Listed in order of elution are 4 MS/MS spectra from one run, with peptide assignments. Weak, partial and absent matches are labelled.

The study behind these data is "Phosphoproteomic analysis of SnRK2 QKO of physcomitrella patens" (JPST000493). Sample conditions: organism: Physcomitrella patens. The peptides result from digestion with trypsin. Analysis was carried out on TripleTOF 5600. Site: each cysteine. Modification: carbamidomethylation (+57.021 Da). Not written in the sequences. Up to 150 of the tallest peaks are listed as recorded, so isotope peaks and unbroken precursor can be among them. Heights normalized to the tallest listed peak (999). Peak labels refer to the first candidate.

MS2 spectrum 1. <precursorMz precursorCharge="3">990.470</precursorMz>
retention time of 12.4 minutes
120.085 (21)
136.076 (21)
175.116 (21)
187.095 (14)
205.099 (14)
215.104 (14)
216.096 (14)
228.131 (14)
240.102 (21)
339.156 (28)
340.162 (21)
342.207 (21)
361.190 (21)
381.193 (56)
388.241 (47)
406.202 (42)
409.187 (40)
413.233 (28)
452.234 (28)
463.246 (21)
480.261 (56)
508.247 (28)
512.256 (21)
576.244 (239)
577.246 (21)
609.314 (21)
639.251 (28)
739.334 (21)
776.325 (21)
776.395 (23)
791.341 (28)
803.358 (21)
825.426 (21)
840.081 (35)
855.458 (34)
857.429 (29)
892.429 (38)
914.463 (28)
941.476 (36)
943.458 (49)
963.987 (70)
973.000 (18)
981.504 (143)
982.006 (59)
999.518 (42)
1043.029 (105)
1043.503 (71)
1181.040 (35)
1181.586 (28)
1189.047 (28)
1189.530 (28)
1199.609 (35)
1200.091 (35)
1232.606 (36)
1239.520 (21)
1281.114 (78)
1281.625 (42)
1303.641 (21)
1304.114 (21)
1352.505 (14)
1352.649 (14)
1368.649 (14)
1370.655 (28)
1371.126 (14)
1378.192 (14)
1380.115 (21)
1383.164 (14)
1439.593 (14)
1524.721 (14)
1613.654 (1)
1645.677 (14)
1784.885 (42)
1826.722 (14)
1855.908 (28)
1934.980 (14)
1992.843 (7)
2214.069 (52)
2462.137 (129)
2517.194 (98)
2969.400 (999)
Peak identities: {"175.116": "y1 +R", "388.241": "y3 +GR", "857.429": "y16 2+", "1784.885": "y17 +A", "1855.908": "y18 +A", "963.987": "y19 2+ +A", "999.518": "y20 2+ +A", "1043.029": "y21 2+ +S", "2214.069": "y22 +E", "1181.040": "y23 2+ +M[Oxidation]", "2462.137": "y24 +T", "1281.114": "y25 2+ +V", "1383.164": "y27 2+ +GF", "205.099": "b2 +GF", "409.187": "b4 +GF", "508.247": "b5 +V", "609.314": "b6 +T", "855.458": "y8-H2O", "381.193": "a4", "480.261": "a5", "2969.400": "prec", "1281.625": "y25 2+ isotope"}
Proposed sequence: GFGFVTM[Oxidation]ESAAAANAAIENLDGAELDGRR
Est. probability: 90%
PTMs: oxidation on M7
Theoretical neutral mass: 2968.3985 Da

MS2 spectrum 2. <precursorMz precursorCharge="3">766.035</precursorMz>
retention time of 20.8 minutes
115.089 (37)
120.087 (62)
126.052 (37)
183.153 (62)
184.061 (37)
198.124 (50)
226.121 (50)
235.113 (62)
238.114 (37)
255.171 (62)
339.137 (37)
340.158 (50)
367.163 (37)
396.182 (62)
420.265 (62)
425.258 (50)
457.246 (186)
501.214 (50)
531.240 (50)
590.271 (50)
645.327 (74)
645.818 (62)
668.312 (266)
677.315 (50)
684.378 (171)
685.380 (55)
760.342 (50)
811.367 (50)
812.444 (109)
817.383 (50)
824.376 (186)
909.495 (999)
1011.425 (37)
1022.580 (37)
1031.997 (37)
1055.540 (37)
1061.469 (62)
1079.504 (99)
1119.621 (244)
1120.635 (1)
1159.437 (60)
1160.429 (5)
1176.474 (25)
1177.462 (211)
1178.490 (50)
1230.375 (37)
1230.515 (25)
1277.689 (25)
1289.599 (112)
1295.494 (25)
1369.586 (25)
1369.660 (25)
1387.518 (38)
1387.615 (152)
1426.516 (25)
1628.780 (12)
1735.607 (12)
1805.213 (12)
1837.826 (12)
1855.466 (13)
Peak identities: {"457.246": "y5", "684.378": "y8 +GGI", "812.444": "y9 +Q", "909.495": "y10 +P", "1022.580": "y11 +L", "1119.621": "y12 +P", "1277.689": "y14 +SA", "235.113": "b4 2+", "1177.462": "b11", "1387.615": "b13 +PL", "824.376": "b8-H3PO4", "1079.504": "b11-H3PO4", "1159.437": "b11-H2O", "1369.586": "b13-H2O", "645.327": "b13-H3PO4 2+", "1628.780": "b17-H3PO4", "198.124": "internal PQ-CO", "226.121": "internal PQ", "685.380": "y8 isotope"}
Proposed sequence: FSPHTNS[Phospho]APSAPLPQGGIGGPAR
Est. probability: 50%
Competing matches: FS[Phospho]PHTNSAPSAPLPQGGIGGPAR, probability 25%; FSPHT[Phospho]NSAPSAPLPQGGIGGPAR, probability 10%

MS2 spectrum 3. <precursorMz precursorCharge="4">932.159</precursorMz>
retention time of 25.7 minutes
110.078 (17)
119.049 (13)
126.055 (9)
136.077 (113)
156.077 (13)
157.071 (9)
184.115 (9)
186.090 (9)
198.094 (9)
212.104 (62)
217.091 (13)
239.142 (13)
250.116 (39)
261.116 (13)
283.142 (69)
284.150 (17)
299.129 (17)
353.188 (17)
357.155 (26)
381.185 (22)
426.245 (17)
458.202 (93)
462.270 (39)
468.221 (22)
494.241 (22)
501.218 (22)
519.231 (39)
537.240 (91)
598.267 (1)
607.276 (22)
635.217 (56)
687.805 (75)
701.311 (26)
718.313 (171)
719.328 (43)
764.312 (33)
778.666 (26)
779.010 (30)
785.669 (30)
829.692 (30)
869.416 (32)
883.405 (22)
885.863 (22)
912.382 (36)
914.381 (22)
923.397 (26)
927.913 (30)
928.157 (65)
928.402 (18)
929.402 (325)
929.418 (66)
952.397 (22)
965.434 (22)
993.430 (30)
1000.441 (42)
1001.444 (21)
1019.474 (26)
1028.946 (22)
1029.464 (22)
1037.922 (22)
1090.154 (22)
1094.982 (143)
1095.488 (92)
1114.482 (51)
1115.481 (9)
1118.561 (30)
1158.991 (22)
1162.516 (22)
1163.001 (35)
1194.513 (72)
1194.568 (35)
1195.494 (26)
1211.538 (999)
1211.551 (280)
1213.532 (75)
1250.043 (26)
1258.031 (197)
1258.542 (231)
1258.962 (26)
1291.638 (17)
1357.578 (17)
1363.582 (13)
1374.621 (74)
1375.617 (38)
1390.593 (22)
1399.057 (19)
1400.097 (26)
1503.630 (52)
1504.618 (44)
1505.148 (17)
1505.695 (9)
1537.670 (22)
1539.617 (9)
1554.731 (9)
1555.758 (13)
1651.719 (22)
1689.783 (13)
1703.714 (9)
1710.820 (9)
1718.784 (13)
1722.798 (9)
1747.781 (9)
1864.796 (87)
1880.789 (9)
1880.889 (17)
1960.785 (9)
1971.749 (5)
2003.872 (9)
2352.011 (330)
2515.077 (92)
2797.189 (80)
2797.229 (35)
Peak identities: {"156.077": "y1 +H", "357.155": "y3 +SN", "458.202": "y4 +T", "718.313": "y6 +PY", "929.418": "y8 +PN", "1000.441": "y9 +A", "1114.482": "y10 +N", "1211.538": "y11 +P", "1374.621": "y12 +Y", "687.805": "y12 2+", "1537.670": "y13 +Y", "1651.719": "y14 +N", "1880.789": "y17 +GTA", "381.185": "b4", "468.221": "b5 +S", "635.217": "b6 +S[Phospho]", "1503.630": "b14", "923.397": "b18 2+", "2003.872": "b20 +GT", "1094.982": "b22 2+ +AN", "2352.011": "b23 +Y", "2515.077": "b24 +Y", "1258.031": "b24 2+", "1363.582": "b26 2+ +PN", "2797.189": "b27 +A", "965.434": "b28 3+ +P", "1090.154": "b31 3+ +NPY", "912.382": "y8-NH3", "1194.513": "y11-NH3", "1357.578": "y12-NH3", "537.240": "b6-H3PO4", "1291.638": "b13-H3PO4", "1747.781": "b18-H3PO4", "914.381": "b18-H2O 2+", "993.430": "b20-H2O 2+", "1028.946": "b21-H2O 2+", "1390.593": "b27-NH3 2+", "927.913": "prec-NH3 4+", "212.104": "internal NP", "283.142": "internal PNA", "136.077": "immonium Y", "928.157": "prec-NH3 4+ isotope", "928.402": "prec-NH3 4+ 2nd isotope", "1001.444": "y9 isotope", "1095.488": "b22 2+ isotope", "1115.481": "y10 isotope", "1258.542": "b24 2+ isotope", "1375.617": "y12 isotope"}
Proposed sequence: TAAHSS[Phospho]PPRGPSYNPSTGGTANYYPNAPNPYTSNH
Est. probability: 85%
Competing matches: TAAHSSPPRGPSY[Phospho]NPSTGGTANYYPNAPNPYTSNH, probability 10%
PTMs: phosphorylation on S6
Theoretical neutral mass: 3724.5968 Da

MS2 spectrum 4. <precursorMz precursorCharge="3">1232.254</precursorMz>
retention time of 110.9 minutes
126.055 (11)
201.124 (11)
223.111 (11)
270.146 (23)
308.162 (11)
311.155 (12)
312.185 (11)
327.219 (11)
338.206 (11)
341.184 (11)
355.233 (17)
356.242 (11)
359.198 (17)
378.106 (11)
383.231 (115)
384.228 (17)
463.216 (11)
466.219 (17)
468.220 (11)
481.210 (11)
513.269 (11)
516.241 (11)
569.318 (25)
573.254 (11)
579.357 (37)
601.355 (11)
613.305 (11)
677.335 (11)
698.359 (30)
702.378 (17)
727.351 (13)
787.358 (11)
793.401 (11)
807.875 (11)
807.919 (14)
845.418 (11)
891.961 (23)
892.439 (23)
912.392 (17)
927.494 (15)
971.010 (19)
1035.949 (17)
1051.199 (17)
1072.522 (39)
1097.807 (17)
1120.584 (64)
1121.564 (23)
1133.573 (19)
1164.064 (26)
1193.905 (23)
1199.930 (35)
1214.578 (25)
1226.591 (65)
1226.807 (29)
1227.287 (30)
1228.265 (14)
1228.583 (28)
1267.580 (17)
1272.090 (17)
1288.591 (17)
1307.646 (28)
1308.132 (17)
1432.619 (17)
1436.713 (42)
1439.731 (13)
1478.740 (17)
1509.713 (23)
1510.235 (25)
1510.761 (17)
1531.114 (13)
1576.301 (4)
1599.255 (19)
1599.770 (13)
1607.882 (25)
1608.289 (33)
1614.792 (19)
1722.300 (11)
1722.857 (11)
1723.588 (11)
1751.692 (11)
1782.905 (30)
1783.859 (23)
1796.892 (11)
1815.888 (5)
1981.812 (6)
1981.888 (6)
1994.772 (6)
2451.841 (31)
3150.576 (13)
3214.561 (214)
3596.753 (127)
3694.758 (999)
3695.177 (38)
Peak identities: {"359.198": "y3 +PDK", "698.359": "y6 +EPL", "1120.584": "y10", "1614.792": "y14", "807.919": "y14 2+", "1782.905": "y16 +PA", "891.961": "y16 2+", "1164.064": "y22 2+", "1214.578": "y23 2+ +T", "1272.090": "y24 2+ +D", "1307.646": "y25 2+ +A", "1509.713": "y29 2+", "3214.561": "y31 +PV", "201.124": "b2 +SL", "481.210": "b4 +S[Phospho]L", "677.335": "b6 +PV", "1267.580": "b12", "341.184": "y3-H2O", "3150.576": "y31-CH4SO", "1599.255": "y31-NH3 2+", "270.146": "b3-H3PO4", "383.231": "b4-H3PO4", "579.357": "b6-H3PO4", "1226.591": "prec-NH3 3+", "3694.758": "prec", "1599.770": "y31-NH3 2+ isotope"}
Proposed sequence: SLS[Phospho]LPVM[Oxidation]GSLADTGSIESAPAHEDLPPLDEPLPDK
Est. probability: 70%
Competing matches: S[Phospho]LSLPVM[Oxidation]GSLADTGSIESAPAHEDLPPLDEPLPDK, probability 20%